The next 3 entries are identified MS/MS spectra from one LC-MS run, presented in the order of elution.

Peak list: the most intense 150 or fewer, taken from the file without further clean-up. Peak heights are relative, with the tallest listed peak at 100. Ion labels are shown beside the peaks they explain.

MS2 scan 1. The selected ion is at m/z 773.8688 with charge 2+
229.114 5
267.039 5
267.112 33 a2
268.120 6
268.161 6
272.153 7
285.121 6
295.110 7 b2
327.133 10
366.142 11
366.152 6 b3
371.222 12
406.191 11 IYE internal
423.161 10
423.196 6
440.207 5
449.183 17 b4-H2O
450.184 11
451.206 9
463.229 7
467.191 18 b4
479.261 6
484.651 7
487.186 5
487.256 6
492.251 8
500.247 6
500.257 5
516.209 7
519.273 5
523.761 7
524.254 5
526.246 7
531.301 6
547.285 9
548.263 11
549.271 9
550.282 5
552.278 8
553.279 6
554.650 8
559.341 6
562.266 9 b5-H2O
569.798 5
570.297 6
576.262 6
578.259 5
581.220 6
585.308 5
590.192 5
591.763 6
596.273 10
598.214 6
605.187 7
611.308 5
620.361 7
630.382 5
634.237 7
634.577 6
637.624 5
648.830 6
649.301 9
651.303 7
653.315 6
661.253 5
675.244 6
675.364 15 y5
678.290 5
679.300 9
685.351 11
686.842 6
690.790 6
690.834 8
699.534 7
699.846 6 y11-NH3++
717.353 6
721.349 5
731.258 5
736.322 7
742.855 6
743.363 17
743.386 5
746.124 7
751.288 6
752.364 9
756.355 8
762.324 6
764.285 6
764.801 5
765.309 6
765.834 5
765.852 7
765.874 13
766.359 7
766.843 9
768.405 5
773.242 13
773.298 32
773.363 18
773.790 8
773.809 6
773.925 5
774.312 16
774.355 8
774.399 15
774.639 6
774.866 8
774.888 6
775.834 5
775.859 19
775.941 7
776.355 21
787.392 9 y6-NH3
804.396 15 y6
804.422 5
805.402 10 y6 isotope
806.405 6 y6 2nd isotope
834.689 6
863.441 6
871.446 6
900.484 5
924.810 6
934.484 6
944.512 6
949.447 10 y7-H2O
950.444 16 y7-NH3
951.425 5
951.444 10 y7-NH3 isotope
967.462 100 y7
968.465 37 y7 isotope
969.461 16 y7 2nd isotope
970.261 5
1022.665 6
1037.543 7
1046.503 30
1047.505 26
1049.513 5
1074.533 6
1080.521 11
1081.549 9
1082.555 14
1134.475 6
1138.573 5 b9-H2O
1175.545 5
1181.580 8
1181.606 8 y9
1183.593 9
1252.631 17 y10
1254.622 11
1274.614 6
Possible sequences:
* MYATIYELK[+43.0058]EDK	85%
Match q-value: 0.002
Observed mass: 1545.723 Da
Stretches of unproven order: M1-Y2, L8-K12

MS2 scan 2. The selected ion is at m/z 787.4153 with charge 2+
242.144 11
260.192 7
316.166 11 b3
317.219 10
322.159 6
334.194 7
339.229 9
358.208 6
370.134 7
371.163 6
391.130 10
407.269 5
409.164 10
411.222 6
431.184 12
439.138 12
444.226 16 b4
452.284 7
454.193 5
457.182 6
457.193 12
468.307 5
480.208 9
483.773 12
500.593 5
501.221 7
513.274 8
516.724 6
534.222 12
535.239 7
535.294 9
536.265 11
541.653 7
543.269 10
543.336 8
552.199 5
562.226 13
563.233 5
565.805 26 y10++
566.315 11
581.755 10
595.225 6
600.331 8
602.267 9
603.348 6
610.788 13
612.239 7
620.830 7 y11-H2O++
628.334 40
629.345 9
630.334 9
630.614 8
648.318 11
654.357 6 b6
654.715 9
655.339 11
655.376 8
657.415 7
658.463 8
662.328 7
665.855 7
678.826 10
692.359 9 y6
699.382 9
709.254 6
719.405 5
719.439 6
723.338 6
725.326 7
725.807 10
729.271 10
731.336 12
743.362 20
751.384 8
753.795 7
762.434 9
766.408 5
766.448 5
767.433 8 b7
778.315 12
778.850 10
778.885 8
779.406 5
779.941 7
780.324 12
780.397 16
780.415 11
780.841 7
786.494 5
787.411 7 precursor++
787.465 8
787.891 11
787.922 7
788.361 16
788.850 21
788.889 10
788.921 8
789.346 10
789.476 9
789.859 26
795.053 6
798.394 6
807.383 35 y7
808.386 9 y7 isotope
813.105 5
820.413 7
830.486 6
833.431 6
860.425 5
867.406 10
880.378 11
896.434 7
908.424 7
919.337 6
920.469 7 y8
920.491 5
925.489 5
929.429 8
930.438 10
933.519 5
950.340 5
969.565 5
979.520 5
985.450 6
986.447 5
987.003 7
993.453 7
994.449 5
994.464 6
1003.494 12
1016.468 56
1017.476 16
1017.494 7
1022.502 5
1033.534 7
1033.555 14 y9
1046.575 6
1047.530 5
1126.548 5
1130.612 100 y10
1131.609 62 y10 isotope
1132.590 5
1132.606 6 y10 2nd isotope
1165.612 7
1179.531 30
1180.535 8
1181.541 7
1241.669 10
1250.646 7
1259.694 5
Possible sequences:
* AMLQPLLDNQVGFK	85%
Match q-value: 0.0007
Observed mass: 1572.816 Da
Stretches of unproven order: A1-L3, N9-K14

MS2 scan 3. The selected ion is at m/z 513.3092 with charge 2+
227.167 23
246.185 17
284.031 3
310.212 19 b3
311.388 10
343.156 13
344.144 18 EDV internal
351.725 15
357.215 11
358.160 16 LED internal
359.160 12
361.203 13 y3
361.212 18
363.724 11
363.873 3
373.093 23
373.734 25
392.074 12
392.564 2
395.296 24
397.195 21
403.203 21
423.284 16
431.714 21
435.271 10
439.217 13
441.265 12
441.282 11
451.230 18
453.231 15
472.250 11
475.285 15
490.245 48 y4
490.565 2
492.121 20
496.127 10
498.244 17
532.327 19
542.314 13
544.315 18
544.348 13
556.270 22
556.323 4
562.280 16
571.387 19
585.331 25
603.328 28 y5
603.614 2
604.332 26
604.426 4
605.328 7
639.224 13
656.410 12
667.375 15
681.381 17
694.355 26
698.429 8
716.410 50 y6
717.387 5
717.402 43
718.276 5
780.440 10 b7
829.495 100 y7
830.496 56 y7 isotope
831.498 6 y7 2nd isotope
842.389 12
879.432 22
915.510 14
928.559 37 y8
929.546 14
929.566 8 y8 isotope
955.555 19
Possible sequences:
* PVLLLEDVK	99%
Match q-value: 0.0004
Observed mass: 1024.604 Da
Stretches of unproven order: V8-K9

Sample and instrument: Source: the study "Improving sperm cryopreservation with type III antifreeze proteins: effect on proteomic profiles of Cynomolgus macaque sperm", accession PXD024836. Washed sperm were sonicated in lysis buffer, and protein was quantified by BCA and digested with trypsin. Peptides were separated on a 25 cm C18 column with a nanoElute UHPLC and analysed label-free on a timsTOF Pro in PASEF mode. Conditions of this sample: organism: Macaca fascicularis; material: sperm. Enzymatic digestion was performed using trypsin. Note that the instrument was timsTOF Pro.